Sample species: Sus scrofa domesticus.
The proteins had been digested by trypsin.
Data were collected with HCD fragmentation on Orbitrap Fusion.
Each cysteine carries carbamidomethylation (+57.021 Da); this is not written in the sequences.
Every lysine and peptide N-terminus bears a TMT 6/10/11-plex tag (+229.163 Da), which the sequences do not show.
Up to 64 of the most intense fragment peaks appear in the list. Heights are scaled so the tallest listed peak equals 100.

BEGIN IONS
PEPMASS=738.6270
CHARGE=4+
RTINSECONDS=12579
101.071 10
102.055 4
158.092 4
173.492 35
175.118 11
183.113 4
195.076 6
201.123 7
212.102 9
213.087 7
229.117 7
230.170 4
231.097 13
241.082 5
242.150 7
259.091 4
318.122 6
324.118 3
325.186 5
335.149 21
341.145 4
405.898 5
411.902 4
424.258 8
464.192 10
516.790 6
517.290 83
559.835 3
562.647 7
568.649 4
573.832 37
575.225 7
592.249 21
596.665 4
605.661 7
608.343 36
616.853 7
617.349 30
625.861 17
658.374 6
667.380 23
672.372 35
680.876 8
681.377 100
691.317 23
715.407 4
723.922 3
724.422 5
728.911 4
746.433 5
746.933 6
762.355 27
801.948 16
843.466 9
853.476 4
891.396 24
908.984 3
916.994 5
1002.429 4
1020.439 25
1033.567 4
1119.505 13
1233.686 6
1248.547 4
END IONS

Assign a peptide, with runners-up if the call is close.
KMEADLSQLQTEVEEAVQECR - high

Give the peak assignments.
| m/z | ion |
|---|---|
| 681.377 | b8(2+) |
| 517.290 | b5(2+) |
| 573.832 | b6(2+) |
| 608.343 | b7-H2O(2+) |
| 672.372 | b8-H2O(2+) |
| 617.349 | b7(2+) |
| 762.355 | y6 |
| 1020.439 | y8 |
| 891.396 | y7 |
| 691.317 | y5 |
| 592.249 | y4 |
| 335.149 | y2 |
| 801.948 | b10(2+) |
| 1119.505 | y9 |
| 231.097 | internal TE |
| 175.118 | y1 |
| 464.192 | y3 |
| 101.071 | immonium Q |
| 843.466 | b11-H2O(2+) |
| 424.258 | b3(2+) |
| 575.225 | y4-NH3 |
| 242.150 | internal QL |
| 229.117 | internal DL |
| 213.087 | internal TE-H2O |
| 201.123 | internal LS |
| 318.122 | y2-NH3 |
| 1233.686 | b7 |
| 916.994 | b12(2+) |
| 241.082 | internal EE-H2O |
| 1033.567 | b5 |
| 1248.547 | y10 |
| 102.055 | immonium E |
| 259.091 | internal EE |
| 158.092 | y1-NH3 |
| 728.911 | b9-H2O(2+) |
| 230.170 | cleaved tag |
| 183.113 | internal LS-H2O |
| 1002.429 | y8-H2O |

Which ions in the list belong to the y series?
y1, y2, y3, y4, y5, y6, y7, y8, y9 and y10.

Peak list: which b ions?
b3, b5, b6, b7, b8, b10 and b12.

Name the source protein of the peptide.
Myosin-7 (MYH7, P79293), residues 1729 to 1749; it is shared, with other genes numbering 8.

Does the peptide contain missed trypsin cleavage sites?
1 missed: after K1.